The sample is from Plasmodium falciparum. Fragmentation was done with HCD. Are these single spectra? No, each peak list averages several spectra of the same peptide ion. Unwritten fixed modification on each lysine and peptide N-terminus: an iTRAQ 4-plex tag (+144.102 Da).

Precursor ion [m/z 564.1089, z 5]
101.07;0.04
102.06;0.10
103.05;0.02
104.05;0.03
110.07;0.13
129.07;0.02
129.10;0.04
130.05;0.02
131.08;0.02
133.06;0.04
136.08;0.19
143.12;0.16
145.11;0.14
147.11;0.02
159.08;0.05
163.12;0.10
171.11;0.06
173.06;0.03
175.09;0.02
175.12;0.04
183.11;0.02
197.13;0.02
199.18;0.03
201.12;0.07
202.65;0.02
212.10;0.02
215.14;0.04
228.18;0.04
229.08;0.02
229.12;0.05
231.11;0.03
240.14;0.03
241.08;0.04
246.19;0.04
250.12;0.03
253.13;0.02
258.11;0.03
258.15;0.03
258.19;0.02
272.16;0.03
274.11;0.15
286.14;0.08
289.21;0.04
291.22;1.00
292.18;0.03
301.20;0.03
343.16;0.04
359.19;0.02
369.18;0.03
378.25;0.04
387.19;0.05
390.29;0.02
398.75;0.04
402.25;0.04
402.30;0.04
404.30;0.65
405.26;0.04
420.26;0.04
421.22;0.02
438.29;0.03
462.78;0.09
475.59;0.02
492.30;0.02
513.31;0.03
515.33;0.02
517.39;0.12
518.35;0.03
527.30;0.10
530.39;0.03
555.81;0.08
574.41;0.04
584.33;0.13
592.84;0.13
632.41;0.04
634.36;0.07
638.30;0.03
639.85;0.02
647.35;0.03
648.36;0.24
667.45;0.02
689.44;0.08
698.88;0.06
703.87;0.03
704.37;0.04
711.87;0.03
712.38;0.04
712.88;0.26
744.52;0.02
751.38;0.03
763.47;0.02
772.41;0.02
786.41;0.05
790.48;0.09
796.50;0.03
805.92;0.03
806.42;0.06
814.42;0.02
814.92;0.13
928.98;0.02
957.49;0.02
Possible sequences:
1. IKHEQEGGQEFGIDGITGDIIK | 99%
Chemical formula: C116[13C]9H202N31[15N]3O39 | Calculated mass: 2815.5081 Da | Bonds covered: 20 of 21 | Residues whose order the peaks leave open: I13-D14
Annotated peaks: y1 (291.22); y2 (404.30); b10^2+ (712.88); b9^2+ (648.36); internal-GI-CO (143.12); internal-TGD (274.11); whole tag (145.11); immonium H (110.07); b12^2+ (814.92); b8^2+ (584.33); y3 (517.39); b6^2+ (527.30); immonium E (102.06); b5^2+ (462.78); y6 (790.48); internal-GID (286.14); b7^2+ (555.81); y5 (689.44); internal-ID-CO (201.12); internal-GI (171.11); b12-NH3^2+ (806.42); internal-TG (159.08); b11^2+ (786.41); internal-DGIT (387.19); internal-ID (229.12); b10-NH3^2+ (704.37); b4^2+ (398.75); y4 (632.41); immonium Q (101.07); internal-IT (215.14); internal-GIDG (343.16); internal-DG (173.06); b2 (530.39); internal-GIT (272.16); b4 (796.50); internal-EQ (258.11); b10-H2O^2+ (703.87); b12-H2O^2+ (805.92); b15^2+ (957.49); b3 (667.45); internal-IT-H2O (197.13); b1 (258.19); y2^2+ (202.65); b10^3+ (475.59); b14^2+ (928.98); internal-TG-CO (131.08); b9-NH3^2+ (639.85)